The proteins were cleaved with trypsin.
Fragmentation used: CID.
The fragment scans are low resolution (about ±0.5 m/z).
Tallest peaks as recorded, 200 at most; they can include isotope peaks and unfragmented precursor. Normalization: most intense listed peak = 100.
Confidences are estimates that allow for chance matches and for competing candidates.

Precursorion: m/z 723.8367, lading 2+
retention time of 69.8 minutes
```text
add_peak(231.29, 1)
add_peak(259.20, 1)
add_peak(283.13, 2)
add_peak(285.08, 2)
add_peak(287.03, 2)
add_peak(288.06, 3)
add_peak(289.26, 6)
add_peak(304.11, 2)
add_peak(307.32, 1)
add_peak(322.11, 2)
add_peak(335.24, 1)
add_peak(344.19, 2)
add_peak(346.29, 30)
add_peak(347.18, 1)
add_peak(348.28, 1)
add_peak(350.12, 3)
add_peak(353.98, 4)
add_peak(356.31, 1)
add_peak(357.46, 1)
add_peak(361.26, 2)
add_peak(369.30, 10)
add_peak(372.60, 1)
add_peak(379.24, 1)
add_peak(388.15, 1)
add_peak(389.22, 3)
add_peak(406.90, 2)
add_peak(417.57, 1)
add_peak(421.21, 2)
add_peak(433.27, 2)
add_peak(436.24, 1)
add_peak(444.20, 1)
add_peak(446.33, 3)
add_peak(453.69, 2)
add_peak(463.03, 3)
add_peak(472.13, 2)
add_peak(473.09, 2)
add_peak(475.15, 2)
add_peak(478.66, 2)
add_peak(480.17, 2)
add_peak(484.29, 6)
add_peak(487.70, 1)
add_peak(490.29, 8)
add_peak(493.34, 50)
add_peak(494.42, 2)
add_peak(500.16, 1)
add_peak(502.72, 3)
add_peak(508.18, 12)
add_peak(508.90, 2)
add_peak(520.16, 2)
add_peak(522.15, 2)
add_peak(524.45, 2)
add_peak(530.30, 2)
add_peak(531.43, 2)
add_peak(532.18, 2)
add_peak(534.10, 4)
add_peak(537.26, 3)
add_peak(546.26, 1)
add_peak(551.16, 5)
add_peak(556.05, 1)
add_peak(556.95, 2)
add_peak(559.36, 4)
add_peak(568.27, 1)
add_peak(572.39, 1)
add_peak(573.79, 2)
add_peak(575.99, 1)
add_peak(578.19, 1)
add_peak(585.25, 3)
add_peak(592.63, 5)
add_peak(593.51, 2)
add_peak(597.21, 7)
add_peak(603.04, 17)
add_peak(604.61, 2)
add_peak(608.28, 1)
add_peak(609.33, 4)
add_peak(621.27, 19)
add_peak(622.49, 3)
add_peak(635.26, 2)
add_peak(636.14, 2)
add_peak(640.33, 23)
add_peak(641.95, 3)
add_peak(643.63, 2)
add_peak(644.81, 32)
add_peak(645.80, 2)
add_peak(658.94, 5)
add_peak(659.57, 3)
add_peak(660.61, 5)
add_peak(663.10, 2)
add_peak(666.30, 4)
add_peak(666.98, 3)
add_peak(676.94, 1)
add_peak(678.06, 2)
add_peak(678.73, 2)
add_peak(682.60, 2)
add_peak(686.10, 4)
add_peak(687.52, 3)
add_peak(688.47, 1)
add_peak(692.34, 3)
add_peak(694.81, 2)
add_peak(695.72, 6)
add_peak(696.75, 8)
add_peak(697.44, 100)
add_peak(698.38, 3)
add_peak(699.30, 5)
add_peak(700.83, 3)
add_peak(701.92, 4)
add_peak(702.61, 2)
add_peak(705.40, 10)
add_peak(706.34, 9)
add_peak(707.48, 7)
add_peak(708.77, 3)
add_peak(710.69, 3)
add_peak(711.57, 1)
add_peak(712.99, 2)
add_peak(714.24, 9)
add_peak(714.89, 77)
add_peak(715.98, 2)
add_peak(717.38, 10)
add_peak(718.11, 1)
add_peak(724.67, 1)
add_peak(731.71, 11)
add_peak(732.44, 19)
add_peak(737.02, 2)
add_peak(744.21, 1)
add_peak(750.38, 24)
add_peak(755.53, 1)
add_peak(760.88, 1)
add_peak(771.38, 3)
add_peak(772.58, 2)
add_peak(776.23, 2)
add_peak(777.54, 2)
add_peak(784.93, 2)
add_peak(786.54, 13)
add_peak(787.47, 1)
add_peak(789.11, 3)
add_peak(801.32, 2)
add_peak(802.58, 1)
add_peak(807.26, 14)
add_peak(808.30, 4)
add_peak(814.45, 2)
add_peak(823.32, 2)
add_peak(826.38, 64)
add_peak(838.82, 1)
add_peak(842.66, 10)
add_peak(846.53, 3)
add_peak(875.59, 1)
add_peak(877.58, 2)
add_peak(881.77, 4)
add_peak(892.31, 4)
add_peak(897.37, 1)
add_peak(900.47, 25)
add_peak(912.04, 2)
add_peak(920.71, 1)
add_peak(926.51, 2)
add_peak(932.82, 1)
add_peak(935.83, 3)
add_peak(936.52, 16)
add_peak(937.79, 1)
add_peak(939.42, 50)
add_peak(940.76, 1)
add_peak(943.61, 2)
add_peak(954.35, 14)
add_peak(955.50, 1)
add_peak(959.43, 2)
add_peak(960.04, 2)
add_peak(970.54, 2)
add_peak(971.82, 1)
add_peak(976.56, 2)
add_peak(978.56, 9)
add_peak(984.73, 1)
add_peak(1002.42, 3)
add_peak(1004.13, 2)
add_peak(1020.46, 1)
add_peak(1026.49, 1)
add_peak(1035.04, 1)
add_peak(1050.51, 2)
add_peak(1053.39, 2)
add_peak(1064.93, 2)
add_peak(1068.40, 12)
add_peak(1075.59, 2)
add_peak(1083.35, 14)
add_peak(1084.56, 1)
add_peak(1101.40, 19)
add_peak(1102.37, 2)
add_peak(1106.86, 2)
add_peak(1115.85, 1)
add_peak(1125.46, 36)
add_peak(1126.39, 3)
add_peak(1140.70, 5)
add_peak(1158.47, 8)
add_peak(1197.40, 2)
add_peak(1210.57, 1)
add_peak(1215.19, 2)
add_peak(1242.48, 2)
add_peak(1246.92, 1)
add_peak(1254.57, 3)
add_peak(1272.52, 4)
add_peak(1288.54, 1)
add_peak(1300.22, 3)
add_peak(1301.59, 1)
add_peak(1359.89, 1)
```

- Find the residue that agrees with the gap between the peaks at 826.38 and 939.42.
  The step is 113.04; leucine or isoleucine (L/I) has residue mass 113.08 and matches it.

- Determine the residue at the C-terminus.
  Arginine, symbol R.

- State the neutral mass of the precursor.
  Using (m/z − 1.00728) × 2, the mass is 1445.659 Da.

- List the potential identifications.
    TGYGELEGFFGGGR - 0.99

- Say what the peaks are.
  y3+ (289.26); y4+ (346.29); y5+ (493.34); y6+ (640.33); y7+ (697.44); y8+ (826.38); y9+ (939.42); y10+ (1068.40); y11+ (1125.46); y12++ (644.81); b3+ (322.11); b5+ (508.18); b6+ (621.27); b7+ (750.38); b8+ (807.26); b9+ (954.35); b10+ (1101.40); b11+ (1158.47); b13+ (1272.52); b5-H2O+ (490.29); b7-H2O+ (732.44); b9-H2O+ (936.52); b10-H2O+ (1083.35); b13-H2O+ (1254.57); a5+ (480.17); prec-H2O++ (714.89); y5+ isotope (494.42); y7+ isotope (698.38); b9+ isotope (955.50); b10+ isotope (1102.37); y11+ isotope (1126.39)